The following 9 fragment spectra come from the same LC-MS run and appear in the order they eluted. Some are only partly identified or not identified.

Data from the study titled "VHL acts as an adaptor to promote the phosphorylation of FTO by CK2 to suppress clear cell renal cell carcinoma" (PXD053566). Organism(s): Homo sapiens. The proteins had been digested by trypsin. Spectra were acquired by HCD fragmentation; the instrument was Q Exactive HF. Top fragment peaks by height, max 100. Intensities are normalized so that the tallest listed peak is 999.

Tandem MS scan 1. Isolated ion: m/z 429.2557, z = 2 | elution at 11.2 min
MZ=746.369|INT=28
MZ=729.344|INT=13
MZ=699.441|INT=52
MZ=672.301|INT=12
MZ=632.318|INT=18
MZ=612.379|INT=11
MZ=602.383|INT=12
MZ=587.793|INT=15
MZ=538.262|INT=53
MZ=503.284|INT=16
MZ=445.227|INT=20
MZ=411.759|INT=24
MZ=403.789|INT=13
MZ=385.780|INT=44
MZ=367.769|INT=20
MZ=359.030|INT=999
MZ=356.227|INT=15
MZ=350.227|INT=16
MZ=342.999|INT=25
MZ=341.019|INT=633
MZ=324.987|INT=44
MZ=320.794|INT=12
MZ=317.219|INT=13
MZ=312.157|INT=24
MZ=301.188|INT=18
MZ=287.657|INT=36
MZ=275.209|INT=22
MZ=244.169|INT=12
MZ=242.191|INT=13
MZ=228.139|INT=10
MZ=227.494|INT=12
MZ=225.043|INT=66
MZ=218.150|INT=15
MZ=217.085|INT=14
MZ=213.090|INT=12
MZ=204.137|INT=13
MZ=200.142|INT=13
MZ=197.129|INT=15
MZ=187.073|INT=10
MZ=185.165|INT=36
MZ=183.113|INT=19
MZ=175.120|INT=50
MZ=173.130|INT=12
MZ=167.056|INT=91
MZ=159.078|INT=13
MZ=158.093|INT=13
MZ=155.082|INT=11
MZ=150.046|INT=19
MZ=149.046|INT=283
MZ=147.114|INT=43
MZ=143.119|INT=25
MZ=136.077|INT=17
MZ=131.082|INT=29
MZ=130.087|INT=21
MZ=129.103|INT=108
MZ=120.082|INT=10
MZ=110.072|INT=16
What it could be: {"(cam)-TPDVLKK": 0.40}
Explained peaks:
* 147.11 = y1
* 275.21 = y2
* 602.38 = y5
* 699.44 = y6
* 350.23 = y6++
* 159.08 = b1
* 129.10 = y1-H2O
* 130.09 = y1-NH3
* 131.08 = a1
* 228.14 = a2

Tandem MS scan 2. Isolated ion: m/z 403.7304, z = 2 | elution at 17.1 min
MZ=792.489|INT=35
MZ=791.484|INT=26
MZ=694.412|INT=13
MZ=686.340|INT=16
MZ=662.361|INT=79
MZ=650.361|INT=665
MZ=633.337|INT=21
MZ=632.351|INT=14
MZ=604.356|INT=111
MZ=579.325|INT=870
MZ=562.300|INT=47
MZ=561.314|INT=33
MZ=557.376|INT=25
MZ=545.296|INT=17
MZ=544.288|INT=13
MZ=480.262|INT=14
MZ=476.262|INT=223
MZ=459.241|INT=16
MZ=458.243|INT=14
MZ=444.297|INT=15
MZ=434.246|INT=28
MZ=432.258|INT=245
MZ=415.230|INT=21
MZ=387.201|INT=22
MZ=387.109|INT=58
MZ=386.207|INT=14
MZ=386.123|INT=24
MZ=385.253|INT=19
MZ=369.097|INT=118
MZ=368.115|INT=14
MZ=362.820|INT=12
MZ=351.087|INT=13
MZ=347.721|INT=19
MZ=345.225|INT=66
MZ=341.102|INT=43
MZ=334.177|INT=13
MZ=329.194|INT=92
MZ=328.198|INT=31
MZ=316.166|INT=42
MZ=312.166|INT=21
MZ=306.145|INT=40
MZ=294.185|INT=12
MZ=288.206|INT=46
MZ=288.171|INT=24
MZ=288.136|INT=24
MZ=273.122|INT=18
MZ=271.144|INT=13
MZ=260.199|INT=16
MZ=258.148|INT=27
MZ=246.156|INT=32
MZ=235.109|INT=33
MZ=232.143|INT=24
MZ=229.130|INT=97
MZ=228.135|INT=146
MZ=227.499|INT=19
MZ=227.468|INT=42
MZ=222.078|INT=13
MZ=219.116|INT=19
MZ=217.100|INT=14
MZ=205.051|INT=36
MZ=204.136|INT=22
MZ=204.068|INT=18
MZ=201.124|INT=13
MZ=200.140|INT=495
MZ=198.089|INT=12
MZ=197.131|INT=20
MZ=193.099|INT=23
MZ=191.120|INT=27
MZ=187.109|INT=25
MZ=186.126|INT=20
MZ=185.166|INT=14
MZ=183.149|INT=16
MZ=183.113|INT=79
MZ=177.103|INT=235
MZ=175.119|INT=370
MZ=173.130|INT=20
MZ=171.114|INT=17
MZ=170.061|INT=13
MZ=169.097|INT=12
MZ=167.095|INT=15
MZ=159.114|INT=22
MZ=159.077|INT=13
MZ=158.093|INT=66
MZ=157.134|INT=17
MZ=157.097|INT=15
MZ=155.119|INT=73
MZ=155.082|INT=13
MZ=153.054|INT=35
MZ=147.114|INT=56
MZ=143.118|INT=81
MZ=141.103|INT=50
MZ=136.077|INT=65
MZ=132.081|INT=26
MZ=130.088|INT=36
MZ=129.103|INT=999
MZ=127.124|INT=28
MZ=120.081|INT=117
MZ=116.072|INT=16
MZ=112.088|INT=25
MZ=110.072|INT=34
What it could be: {"(cam)-VAFSVAR": 0.85}
Theoretical neutral mass: 805.4446 Da | Protein match: Large ribosomal subunit protein uL3 (RPL3, P39023)
Explained peaks:
* 175.12 = y1
* 246.16 = y2
* 345.23 = y3
* 432.26 = y4
* 579.33 = y5
* 650.36 = y6
* 157.10 = b1
* 228.14 = b2
* 158.09 = y1-NH3
* 229.13 = y2-NH3
* 328.20 = y3-NH3
* 415.23 = y4-NH3
* 562.30 = y5-NH3
* 633.34 = y6-NH3
* 129.10 = a1
* 200.14 = a2
* 143.12 = internal VA-CO
* 159.11 = internal SV-CO
* 169.10 = internal SV-H2O
* 171.11 = internal VA
* 187.11 = internal SV
* 235.11 = internal FS
* 258.15 = internal SVA
* 288.14 = internal AFS-H2O
* 306.15 = internal AFS
* 316.17 = internal FSV-H2O
* 334.18 = internal FSV
* 112.09 = Imm-R-NH3
* 120.08 = Imm-F

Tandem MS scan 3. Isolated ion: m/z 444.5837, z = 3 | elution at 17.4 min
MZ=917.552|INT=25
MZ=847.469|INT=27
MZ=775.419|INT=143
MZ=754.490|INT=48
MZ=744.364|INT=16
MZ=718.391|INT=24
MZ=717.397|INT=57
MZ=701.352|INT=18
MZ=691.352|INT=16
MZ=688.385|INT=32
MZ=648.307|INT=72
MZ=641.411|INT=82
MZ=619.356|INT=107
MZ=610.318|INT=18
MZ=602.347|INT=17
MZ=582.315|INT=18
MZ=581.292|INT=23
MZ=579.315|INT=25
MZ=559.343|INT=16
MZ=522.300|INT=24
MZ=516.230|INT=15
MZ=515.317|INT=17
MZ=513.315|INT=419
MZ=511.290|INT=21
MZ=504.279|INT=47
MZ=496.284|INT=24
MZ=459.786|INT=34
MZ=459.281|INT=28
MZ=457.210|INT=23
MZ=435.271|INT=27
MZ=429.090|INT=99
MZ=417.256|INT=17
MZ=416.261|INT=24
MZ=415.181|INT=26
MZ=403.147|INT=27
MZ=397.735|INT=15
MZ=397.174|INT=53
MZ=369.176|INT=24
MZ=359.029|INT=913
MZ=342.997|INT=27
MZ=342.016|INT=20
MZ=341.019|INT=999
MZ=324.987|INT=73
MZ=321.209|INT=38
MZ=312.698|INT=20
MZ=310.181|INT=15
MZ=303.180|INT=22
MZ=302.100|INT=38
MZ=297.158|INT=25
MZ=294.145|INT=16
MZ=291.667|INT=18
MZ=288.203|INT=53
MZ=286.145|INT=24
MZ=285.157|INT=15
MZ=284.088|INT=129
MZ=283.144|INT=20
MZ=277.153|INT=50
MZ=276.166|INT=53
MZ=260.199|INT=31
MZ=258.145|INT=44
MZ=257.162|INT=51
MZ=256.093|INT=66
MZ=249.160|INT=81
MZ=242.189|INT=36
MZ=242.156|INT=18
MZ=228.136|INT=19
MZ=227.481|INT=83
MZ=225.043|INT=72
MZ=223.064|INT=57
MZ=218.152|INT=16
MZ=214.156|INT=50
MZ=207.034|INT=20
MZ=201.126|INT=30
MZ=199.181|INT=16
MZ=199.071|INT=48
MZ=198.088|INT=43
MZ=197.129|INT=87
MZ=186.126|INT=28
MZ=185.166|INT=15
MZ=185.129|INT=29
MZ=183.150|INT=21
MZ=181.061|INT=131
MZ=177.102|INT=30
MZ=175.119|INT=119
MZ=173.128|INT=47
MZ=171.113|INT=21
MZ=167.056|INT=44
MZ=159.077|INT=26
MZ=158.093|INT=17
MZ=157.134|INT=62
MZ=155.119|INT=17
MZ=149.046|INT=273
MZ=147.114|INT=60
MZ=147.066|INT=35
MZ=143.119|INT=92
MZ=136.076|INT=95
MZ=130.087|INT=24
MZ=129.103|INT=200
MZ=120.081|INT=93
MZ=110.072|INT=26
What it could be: {"ED(cam)LYLKPIQR": 0.50, "E(cam)DLYLKPIQR": 0.20}
Too few site-determining ions to place the modification firmly.
Explained peaks for the leading candidate:
* 175.12 = y1
* 303.18 = y2
* 416.26 = y3
* 513.32 = y4
* 257.16 = y4++
* 641.41 = y5
* 321.21 = y5++
* 754.49 = y6
* 917.55 = y7
* 459.28 = y7++
* 302.10 = b2
* 415.18 = b3
* 579.32 = b9++
* 158.09 = y1-NH3
* 496.28 = y4-NH3
* 312.70 = y5-NH3++
* 284.09 = b2-H2O
* 397.17 = b3-H2O
* 136.08 = Imm-Y

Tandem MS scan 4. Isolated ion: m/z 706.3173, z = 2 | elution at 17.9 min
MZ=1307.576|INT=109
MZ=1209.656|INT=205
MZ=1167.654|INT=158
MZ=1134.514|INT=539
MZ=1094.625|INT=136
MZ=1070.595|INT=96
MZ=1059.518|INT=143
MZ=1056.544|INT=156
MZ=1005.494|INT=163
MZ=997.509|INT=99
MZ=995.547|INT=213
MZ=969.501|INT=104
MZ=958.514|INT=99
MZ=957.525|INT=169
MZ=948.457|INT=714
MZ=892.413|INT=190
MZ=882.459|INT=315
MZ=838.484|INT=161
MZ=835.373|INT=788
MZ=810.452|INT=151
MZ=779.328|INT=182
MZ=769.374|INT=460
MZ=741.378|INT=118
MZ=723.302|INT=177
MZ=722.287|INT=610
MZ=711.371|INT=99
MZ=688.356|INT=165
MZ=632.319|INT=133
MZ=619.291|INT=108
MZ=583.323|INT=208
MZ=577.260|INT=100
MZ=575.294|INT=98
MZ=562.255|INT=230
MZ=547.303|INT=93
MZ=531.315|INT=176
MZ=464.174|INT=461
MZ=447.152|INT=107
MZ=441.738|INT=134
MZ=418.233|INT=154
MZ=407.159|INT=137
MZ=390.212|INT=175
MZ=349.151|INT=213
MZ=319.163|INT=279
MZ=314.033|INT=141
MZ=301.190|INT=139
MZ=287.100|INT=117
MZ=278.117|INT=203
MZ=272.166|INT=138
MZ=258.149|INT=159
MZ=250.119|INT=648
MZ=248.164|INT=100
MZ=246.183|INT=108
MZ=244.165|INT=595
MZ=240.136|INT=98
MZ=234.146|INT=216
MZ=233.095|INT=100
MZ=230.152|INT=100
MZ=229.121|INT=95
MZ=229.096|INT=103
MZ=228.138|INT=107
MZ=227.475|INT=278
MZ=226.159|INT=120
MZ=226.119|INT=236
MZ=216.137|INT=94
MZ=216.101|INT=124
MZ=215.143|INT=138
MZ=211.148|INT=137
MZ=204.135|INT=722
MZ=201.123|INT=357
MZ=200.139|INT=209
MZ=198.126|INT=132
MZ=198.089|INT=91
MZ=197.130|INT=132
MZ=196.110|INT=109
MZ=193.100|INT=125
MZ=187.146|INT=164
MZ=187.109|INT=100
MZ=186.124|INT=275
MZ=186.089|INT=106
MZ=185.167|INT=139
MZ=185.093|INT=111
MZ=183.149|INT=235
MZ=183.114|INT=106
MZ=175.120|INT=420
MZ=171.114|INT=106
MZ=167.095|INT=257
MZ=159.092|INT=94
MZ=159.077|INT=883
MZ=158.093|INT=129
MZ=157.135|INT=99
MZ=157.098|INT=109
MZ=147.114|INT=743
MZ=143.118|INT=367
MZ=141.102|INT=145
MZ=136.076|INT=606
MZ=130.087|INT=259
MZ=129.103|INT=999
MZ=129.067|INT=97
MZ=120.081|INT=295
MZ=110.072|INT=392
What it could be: {"NYE(cam)LLC(cam)GDNTR": 0.75}
Explained peaks:
* 175.12 = y1
* 390.21 = y3
* 562.26 = y5
* 722.29 = y6
* 835.37 = y7
* 948.46 = y8
* 1134.51 = y9
* 278.12 = b2
* 464.17 = b3
* 577.26 = b4
* 158.09 = y1-NH3
* 447.15 = b3-NH3
* 250.12 = a2
* 287.10 = internal GDN
* 136.08 = Imm-Y

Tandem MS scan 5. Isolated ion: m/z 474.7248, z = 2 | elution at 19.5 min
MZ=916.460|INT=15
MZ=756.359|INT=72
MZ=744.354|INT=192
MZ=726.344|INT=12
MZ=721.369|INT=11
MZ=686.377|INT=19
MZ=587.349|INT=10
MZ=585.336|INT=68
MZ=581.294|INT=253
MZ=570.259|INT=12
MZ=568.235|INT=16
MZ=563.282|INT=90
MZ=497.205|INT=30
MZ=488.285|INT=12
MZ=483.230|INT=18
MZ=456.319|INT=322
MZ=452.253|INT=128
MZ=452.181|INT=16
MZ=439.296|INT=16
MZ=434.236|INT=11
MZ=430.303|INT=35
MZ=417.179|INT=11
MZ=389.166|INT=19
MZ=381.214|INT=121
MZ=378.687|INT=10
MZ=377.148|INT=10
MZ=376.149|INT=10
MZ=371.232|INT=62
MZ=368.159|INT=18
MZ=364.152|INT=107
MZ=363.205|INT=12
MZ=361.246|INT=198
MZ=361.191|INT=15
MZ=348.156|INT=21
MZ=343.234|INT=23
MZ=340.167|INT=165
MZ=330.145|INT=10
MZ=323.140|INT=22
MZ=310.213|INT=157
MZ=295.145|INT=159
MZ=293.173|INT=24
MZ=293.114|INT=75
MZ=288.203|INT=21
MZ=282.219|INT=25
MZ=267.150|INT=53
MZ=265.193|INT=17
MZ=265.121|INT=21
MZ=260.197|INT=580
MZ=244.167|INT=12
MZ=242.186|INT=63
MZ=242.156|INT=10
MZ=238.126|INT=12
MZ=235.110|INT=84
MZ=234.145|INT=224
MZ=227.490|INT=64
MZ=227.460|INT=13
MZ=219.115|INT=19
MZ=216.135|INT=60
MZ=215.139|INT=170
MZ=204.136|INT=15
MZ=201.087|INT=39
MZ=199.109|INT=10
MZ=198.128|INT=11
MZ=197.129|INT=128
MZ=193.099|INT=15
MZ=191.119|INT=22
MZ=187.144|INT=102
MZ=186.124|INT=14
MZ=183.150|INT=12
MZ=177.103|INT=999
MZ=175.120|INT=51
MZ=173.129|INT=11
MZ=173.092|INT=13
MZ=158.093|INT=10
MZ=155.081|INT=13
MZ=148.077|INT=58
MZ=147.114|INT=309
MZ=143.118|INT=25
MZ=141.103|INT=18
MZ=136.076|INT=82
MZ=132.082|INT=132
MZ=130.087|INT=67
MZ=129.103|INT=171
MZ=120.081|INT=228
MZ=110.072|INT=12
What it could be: {"(cam)-FYEAFSK": 0.90}
Theoretical neutral mass: 947.4389 Da | Protein match: Heat shock protein HSP 90-beta (HSP90AB1, P08238)
Explained peaks:
* 147.11 = y1
* 234.15 = y2
* 381.21 = y3
* 452.25 = y4
* 581.29 = y5
* 744.35 = y6
* 368.16 = b2
* 497.21 = b3
* 568.24 = b4
* 129.10 = y1-H2O
* 130.09 = y1-NH3
* 216.14 = y2-H2O
* 363.21 = y3-H2O
* 434.24 = y4-H2O
* 563.28 = y5-H2O
* 726.34 = y6-H2O
* 177.10 = a1
* 340.17 = a2
* 173.09 = internal EA-CO
* 191.12 = internal AF-CO
* 201.09 = internal EA
* 219.12 = internal AF
* 235.11 = internal FS
* 265.12 = internal YE-CO
* 293.11 = internal YE
* 330.15 = internal EAF-H2O
* 348.16 = internal EAF
* 364.15 = internal YEA
* 120.08 = Imm-F
* 136.08 = Imm-Y

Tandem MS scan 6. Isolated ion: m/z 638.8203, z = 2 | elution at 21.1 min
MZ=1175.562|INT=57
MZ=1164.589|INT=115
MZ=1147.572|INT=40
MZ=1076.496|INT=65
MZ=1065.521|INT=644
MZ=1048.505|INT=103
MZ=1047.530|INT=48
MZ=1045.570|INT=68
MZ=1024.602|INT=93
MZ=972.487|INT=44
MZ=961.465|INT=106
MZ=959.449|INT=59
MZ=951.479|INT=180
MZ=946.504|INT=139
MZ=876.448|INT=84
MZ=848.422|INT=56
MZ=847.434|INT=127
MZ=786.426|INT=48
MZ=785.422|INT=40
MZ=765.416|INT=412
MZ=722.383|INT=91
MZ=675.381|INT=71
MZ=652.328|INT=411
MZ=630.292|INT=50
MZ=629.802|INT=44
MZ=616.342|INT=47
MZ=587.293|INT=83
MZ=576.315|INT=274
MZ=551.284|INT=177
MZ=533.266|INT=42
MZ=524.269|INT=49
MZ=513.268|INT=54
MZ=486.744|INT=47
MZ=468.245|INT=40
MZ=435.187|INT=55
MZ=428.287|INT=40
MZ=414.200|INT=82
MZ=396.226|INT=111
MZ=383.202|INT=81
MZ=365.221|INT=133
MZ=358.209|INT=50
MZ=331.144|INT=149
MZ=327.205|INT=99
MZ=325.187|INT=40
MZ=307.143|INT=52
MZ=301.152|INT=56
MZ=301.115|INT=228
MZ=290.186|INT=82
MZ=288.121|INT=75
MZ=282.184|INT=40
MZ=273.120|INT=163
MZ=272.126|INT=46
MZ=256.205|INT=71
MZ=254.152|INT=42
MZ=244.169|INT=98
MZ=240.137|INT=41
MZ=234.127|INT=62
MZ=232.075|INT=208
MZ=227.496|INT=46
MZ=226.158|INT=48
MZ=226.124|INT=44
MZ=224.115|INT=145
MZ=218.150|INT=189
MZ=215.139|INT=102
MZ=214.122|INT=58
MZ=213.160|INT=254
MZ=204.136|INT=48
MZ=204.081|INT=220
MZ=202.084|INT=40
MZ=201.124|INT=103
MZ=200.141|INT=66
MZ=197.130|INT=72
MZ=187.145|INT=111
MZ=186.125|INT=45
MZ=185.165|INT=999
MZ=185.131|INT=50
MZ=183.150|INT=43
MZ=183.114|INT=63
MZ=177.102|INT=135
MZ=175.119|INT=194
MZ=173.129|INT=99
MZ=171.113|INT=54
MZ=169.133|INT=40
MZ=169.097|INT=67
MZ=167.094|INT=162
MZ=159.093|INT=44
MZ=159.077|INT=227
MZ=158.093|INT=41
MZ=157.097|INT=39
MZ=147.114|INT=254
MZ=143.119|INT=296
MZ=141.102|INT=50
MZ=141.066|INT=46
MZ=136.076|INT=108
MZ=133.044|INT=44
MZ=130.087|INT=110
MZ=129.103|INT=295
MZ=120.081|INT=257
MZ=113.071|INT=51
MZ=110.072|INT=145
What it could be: {"C(cam)AVVD(cam)VPFGGAK": 0.90}
Theoretical neutral mass: 1275.6282 Da
Explained peaks:
* 147.11 = y1
* 218.15 = y2
* 576.32 = y6
* 675.38 = y7
* 847.43 = y8
* 946.50 = y9
* 1045.57 = y10
* 232.08 = b2
* 331.14 = b3
* 129.10 = y1-H2O
* 130.09 = y1-NH3
* 200.14 = y2-H2O
* 201.12 = y2-NH3
* 133.04 = a1
* 204.08 = a2
* 120.08 = Imm-F

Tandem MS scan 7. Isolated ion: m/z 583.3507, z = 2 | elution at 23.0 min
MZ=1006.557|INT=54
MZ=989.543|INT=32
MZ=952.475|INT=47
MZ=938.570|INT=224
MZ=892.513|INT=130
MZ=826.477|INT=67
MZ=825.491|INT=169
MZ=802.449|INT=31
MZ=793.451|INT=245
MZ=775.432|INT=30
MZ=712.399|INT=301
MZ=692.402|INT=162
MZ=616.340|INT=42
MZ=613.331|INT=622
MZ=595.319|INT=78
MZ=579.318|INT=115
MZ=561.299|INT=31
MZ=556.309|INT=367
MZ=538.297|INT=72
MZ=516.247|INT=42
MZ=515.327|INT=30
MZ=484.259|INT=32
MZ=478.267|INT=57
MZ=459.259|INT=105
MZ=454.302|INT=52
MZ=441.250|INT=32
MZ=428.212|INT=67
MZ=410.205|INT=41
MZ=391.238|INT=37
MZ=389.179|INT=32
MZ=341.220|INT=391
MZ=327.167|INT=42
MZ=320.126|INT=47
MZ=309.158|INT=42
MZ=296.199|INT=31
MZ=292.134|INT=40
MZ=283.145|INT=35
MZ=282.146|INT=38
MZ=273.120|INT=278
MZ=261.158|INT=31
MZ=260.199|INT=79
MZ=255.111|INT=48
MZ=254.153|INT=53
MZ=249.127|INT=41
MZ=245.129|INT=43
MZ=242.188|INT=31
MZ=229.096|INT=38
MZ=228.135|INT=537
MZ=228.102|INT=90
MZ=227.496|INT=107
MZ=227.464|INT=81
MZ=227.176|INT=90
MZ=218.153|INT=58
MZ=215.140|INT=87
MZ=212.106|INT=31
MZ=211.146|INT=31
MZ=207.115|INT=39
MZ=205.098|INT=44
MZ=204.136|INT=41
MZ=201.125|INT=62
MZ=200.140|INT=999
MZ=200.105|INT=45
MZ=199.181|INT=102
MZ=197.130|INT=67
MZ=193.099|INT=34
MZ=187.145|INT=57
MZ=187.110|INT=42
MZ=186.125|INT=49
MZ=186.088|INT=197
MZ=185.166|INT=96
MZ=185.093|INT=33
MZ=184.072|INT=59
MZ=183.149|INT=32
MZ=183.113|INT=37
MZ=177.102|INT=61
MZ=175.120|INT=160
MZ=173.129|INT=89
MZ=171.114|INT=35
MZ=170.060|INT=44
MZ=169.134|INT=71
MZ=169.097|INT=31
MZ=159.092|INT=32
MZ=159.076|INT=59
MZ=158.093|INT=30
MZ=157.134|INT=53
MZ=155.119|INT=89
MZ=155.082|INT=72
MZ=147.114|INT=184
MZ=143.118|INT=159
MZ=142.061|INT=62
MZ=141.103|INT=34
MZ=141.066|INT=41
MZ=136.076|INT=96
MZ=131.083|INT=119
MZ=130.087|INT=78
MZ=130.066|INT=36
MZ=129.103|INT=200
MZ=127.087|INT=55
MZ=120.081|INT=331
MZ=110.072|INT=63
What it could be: {"(cam)-GILLVGPPGTGK": 0.75}
Explained peaks:
* 147.11 = y1
* 204.14 = y2
* 459.26 = y5
* 556.31 = y6
* 613.33 = y7
* 712.40 = y8
* 825.49 = y9
* 938.57 = y10
* 228.14 = b2
* 341.22 = b3
* 454.30 = b4
* 129.10 = y1-H2O
* 130.09 = y1-NH3
* 186.13 = y2-H2O
* 187.11 = y2-NH3
* 441.25 = y5-H2O
* 538.30 = y6-H2O
* 595.32 = y7-H2O
* 200.14 = a2
* 127.09 = internal GP-CO
* 131.08 = internal GT-CO
* 141.07 = internal GT-H2O
* 155.08 = internal GP
* 159.08 = internal GT
* 199.18 = internal IL-CO
* 227.18 = internal IL
* 254.15 = internal VGP
* 309.16 = internal GPPG
* 410.21 = internal PPGTG

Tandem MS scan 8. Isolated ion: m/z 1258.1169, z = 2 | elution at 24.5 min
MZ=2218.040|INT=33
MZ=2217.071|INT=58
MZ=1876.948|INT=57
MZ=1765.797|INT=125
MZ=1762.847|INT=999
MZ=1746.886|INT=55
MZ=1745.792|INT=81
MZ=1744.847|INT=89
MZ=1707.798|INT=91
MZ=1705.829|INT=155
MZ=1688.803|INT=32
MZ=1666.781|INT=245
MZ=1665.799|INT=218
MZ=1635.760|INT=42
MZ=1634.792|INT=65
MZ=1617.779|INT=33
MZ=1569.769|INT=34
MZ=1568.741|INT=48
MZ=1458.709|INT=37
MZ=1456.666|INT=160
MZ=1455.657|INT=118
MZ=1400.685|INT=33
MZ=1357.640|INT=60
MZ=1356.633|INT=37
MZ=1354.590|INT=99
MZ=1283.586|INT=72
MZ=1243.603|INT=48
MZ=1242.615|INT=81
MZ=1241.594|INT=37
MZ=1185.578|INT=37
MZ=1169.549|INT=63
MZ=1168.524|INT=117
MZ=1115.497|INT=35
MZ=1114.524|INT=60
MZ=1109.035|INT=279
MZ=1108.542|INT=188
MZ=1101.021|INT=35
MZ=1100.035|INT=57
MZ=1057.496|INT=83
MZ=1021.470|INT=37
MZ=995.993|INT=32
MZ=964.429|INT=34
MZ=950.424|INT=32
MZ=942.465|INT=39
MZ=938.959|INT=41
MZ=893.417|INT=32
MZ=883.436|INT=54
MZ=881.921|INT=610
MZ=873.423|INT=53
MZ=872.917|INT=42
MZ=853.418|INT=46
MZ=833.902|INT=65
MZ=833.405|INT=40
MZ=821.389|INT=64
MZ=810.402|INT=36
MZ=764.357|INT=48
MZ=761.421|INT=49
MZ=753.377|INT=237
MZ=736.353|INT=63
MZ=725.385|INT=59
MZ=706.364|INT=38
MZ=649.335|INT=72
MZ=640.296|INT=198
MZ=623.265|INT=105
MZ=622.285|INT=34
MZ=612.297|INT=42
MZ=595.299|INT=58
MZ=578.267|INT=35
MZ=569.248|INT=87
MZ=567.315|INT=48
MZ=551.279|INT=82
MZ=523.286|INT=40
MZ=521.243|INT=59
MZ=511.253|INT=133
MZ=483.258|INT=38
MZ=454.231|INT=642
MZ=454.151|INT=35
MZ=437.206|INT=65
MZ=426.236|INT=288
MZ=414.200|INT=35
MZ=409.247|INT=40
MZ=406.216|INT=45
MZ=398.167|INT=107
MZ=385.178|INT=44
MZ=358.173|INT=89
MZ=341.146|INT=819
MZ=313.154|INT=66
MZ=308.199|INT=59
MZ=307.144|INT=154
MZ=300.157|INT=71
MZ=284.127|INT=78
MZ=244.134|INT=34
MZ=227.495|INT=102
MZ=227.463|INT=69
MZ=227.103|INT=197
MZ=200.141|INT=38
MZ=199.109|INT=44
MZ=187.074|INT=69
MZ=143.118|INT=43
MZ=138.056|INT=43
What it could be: {"DAIPENLPPLTADFAED(cam)KDVC(cam)K": 0.30}
Explained peaks:
* 307.14 = y2
* 406.22 = y3
* 521.24 = y4
* 649.34 = y5
* 821.39 = y6
* 950.42 = y7
* 1021.47 = y8
* 1168.52 = y9
* 1283.59 = y10
* 1354.59 = y11
* 1455.66 = y12
* 1568.74 = y13
* 1665.80 = y14
* 833.41 = y14++
* 1762.85 = y15
* 881.92 = y15++
* 1108.54 = y19++
* 187.07 = b2
* 300.16 = b3
* 640.30 = b6
* 753.38 = b7
* 1744.85 = y15-H2O
* 1745.79 = y15-NH3
* 872.92 = y15-H2O++
* 873.42 = y15-NH3++
* 1100.04 = y19-NH3++
* 622.29 = b6-H2O
* 623.27 = b6-NH3
* 736.35 = b7-NH3
* 725.39 = a7
* 308.20 = internal LPP
* 341.15 = internal PEN
* 409.25 = internal PPLT
* 454.23 = internal IPEN
* 833.90 = y14++ 13C
* 1109.04 = y19++ 13C
* 1456.67 = y12 13C

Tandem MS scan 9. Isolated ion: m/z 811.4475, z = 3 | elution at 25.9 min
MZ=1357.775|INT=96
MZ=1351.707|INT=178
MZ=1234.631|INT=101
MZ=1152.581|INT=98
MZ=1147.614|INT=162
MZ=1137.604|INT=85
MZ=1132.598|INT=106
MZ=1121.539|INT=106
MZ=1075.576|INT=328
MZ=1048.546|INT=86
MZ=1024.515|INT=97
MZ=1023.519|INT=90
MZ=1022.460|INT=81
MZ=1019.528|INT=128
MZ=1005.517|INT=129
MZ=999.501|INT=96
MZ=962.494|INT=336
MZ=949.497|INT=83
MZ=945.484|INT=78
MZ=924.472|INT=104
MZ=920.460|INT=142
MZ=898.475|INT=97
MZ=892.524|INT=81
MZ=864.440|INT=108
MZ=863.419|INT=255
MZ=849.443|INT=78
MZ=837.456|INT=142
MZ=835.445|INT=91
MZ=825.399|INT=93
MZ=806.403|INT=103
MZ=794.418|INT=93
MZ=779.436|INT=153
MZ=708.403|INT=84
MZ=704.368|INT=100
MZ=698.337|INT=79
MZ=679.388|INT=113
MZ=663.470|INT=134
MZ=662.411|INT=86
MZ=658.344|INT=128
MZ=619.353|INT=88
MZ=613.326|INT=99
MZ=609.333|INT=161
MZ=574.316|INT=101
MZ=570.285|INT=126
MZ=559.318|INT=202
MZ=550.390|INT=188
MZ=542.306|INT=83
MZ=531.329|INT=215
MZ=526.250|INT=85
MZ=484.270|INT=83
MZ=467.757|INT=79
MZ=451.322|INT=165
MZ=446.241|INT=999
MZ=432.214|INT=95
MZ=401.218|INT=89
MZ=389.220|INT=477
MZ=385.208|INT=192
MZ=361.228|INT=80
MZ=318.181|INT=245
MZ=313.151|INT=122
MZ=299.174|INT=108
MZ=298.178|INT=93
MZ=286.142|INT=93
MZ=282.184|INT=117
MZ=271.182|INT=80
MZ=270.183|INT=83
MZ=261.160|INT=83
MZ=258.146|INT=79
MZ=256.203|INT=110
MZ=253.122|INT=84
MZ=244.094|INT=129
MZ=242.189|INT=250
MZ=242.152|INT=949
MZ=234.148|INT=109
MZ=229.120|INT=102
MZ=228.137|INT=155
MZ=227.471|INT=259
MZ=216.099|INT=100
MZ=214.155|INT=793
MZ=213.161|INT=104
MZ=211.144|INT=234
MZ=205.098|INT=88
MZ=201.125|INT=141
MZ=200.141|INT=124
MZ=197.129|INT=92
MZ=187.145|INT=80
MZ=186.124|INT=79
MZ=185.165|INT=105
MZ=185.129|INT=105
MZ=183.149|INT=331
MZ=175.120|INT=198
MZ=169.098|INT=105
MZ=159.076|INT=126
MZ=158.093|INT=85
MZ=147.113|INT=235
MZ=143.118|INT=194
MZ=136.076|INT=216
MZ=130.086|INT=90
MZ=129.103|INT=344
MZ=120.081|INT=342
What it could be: {"VPTAHLEDVLPLAED(cam)ITTILSK": 0.25, "VPTAHLEDVLPLAE(cam)DITTILSK": 0.15}
Too few site-determining ions to place the modification firmly.
Explained peaks for the leading candidate:
* 147.11 = y1
* 234.15 = y2
* 662.41 = y6
* 1147.61 = y10
* 574.32 = y10++
* 1357.78 = y12
* 679.39 = y12++
* 197.13 = b2
* 298.18 = b3
* 619.35 = b6
* 863.42 = b8
* 432.21 = b8++
* 962.49 = b9
* 1075.58 = b10
* 129.10 = y1-H2O
* 130.09 = y1-NH3
* 898.48 = y16-H2O++
* 270.18 = a3